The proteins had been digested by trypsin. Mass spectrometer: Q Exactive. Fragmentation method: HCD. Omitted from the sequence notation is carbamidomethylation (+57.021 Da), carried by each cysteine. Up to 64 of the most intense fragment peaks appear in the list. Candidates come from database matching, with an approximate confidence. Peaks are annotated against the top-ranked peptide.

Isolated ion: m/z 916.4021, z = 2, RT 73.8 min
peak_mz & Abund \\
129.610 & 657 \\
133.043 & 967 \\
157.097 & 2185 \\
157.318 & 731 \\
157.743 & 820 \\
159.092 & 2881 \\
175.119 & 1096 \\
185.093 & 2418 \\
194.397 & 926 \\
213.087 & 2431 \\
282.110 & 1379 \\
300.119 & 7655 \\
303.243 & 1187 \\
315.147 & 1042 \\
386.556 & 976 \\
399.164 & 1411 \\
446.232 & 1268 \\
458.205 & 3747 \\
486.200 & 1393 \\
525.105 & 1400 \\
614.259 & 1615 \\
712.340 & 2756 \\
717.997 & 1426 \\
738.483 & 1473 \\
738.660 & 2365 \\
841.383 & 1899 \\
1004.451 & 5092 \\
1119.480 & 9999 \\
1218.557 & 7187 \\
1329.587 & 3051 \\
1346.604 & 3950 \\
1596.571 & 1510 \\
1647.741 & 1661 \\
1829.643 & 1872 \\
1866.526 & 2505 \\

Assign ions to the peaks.
| m/z | ion |
|---|---|
| 175.12 | y1 +R |
| 712.34 | y5 |
| 841.38 | y6 +E |
| 1004.45 | y7 +Y |
| 1119.48 | y8 +D |
| 1218.56 | y9 +V |
| 1346.60 | y10 +Q |
| 185.09 | b2 +SP |
| 300.12 | b3 +D |
| 486.20 | b4 +W |
| 614.26 | b5 +Q |
| 1329.59 | y10-17 |
| 282.11 | b3-18 |
| 157.10 | a2 |
| 458.21 | a4 |
| 213.09 | internal PD |
| 315.15 | internal WQ |
| 399.16 | internal PDW |
| 159.09 | W immonium |

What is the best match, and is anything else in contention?
SPDWQVDYESYTWR (0.99)

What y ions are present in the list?
y1, y5, y6, y7, y8, y9 and y10.

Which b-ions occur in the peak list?
b2, b3, b4 and b5.